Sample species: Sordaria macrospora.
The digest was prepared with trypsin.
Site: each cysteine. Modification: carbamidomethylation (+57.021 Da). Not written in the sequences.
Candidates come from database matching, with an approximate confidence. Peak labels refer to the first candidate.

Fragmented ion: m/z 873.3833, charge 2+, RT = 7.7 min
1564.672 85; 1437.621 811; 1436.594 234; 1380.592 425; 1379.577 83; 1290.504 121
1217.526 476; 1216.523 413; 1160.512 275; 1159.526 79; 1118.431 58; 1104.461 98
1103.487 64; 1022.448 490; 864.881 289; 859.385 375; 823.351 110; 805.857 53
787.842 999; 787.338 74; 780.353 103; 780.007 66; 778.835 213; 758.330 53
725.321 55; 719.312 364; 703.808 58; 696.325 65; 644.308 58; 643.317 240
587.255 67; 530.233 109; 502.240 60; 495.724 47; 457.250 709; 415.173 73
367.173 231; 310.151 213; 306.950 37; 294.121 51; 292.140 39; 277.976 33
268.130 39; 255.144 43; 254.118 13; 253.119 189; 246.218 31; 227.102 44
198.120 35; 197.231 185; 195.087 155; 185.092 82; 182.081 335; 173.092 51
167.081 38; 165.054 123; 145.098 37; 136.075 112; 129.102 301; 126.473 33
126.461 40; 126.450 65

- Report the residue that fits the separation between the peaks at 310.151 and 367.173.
  The two peaks differ by 57.022; this matches glycine (G), residue mass 57.021.

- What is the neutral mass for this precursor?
  The calculation (m/z − 1.00728) × 2 returns 1744.752 Da.

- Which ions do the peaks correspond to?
  457.250 (y5), 643.317 (y7 +AD), 758.330 (y8 +D), 859.385 (y9 +T), 1022.448 (y10 +Y), 1159.526 (y11 +H), 1216.523 (y12 +G), 1379.577 (y13 +Y), 1436.594 (y14 +G), 787.338 (y15++ +H), 173.092 (b2 +TA), 310.151 (b3 +H), 367.173 (b4 +G), 530.233 (b5 +Y), 587.255 (b6 +G), 255.144 (y2-NH3), 778.835 (y15-NH3++), 292.140 (b3-H2O), 145.098 (a2), 502.240 (a5), 864.881 (precursor-NH3++), 415.173 (internal HGYG), 136.075 (Imm-Y), 1217.526 (y12 isotope)

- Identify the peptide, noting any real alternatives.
  1. TAHGYGHYTDADAGGPR - confident

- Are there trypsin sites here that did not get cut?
  Missed cleavages: none.

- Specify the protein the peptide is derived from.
  non-specific serine/threonine protein kinase (SMACR_05373, A0A8S8ZJI9), residues 899 to 915.